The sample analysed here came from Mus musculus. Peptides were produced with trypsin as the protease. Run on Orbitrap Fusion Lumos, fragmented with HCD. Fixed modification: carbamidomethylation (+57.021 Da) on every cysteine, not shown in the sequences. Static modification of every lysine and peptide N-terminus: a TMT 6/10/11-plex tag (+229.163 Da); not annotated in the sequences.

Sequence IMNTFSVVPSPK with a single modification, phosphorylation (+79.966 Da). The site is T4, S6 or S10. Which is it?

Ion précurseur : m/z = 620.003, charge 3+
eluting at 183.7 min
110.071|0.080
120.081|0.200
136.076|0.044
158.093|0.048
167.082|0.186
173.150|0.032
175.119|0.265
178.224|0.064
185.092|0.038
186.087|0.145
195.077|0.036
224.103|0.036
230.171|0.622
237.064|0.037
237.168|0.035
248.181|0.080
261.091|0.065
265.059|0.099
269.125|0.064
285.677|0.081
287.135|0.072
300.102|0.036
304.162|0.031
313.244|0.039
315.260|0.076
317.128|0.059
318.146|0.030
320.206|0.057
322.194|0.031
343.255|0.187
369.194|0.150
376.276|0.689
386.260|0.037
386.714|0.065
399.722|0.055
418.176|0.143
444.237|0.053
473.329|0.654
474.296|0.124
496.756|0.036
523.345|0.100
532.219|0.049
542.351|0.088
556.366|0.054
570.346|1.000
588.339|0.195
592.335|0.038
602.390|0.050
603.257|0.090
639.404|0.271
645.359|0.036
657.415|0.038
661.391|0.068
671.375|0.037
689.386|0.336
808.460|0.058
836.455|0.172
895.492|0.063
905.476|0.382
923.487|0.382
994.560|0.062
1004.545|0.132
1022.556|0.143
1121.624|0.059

Site assignment: S10 (IMNTFSVVPS(+79.97)PK). The observation of y4++ at 369.194, b6+ at 923.487 and b8+ at 1121.624 is consistent with S10 and inconsistent with S6. S10 accounts for b4+ at 689.386, b5+ at 836.455 and b6+ at 923.487, which T4 cannot do.

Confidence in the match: 0.99
Assignments: imm(F) 120.081 | intact tag 230.171 | internal PS(+79.97)-CO 237.064 | y2++ 237.168 | internal PS(+79.97) 265.059 | a1+ 315.260 | y4-H3PO4++ 320.206 | b1+ 343.255 | y4++ 369.194 | y1+ 376.276 | y2+ 473.329 | b2+ 474.296 | y3-H3PO4+ 542.351 | b3+ 588.339 | y4-H3PO4+ 639.404 | a4+ 661.391 | b4-H2O+ 671.375 | b4+ 689.386 | a5+ 808.460 | b5+ 836.455 | a6+ 895.492 | b6-H2O+ 905.476 | b6+ 923.487 | a7+ 994.560 | b7-H2O+ 1004.545 | b7+ 1022.556 | b8+ 1121.624